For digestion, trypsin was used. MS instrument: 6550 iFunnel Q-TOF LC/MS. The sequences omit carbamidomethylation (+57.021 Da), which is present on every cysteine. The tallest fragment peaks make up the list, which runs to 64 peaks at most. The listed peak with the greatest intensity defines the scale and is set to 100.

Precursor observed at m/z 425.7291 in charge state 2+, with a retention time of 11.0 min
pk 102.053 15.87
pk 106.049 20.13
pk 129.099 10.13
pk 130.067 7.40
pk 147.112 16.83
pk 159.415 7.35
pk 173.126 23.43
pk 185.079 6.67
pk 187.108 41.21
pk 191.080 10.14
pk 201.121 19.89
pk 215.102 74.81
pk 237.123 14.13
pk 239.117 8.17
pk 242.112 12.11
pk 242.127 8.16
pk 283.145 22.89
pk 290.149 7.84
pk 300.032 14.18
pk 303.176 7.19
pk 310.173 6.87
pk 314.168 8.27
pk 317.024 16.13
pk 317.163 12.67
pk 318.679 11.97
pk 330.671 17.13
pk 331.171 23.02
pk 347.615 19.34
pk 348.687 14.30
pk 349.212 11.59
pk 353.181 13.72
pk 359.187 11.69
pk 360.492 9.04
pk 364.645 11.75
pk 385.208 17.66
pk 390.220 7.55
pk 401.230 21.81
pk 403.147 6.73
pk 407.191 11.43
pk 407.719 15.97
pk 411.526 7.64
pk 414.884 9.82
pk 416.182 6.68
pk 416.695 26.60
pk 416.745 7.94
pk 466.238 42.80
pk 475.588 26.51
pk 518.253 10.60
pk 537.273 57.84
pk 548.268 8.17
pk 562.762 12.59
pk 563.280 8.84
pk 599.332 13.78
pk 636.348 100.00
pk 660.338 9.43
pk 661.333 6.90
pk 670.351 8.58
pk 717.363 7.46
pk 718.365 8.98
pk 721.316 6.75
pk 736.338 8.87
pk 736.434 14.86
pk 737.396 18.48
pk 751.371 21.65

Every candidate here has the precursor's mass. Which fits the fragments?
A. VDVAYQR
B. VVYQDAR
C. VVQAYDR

Answer: A
Compare the matched b and y ions: 10 for A, 1 for B and 2 for C.

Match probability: 0.90
Ion assignments:
187.11  a2
215.10  b2
303.18  y2
314.17  b3
318.68  y5 2+
385.21  b4
466.24  y3
537.27  y4
548.27  b5
636.35  y5
751.37  y6